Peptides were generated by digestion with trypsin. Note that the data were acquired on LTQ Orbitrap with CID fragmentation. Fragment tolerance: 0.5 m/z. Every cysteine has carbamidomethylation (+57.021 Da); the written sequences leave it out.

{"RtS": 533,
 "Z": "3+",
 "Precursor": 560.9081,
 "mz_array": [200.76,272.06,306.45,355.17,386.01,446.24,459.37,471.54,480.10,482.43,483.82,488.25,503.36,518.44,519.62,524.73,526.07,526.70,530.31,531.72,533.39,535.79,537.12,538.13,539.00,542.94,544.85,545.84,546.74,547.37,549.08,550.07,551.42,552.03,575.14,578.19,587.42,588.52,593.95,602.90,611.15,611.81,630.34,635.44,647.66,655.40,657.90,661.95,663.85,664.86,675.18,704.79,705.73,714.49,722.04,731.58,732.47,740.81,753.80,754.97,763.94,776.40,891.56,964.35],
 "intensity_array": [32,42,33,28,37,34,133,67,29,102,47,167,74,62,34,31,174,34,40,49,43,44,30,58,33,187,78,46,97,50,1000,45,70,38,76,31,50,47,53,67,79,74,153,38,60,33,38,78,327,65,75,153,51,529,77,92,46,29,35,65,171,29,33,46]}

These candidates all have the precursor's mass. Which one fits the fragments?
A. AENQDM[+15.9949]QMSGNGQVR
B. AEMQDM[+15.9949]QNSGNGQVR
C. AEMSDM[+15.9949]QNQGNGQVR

Answer: B

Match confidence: 95%
Fragment assignments:
* 459.37 = y4
* 630.34 = y6
* 740.81 = y13++
* 575.14 = b5
* 964.35 = b8
* 482.43 = b8++
* 526.07 = b9++